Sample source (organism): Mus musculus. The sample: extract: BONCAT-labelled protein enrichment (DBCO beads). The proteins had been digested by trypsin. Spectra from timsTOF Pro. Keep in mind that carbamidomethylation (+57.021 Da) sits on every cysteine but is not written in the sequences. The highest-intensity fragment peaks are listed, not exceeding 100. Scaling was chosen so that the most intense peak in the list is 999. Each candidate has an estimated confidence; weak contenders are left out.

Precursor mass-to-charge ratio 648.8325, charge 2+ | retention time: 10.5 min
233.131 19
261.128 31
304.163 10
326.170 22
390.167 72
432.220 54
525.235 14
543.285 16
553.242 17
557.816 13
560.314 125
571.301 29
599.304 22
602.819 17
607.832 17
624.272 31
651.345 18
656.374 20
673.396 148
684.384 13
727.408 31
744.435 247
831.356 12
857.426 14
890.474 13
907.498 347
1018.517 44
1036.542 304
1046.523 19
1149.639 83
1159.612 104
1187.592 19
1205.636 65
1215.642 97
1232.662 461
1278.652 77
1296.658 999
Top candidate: M(ox)LEYALKQER
Posterior probability: 99%
Competing matches: none
PTMs: oxidation on M1
Chemical formula: C56H93N15O18S
Explained intensity: 73%
Backbone bonds with an ion: 8 of 9
Interpreted peaks: 233.131 is a2; 261.128 is b2; 304.163 is y2; 326.170 is b3-CH4SO; 390.167 is b3; 432.220 is y3; 525.235 is a4; 543.285 is y4-NH3; 553.242 is b4; 560.314 is y4; 624.272 is b5; 656.374 is y5-NH3; 673.396 is y5; 727.408 is y6-NH3; 744.435 is y6; 890.474 is y7-NH3; 907.498 is y7; 1018.517 is y8-H2O; 1036.542 is y8; 1149.639 is y9; 1296.658 is prec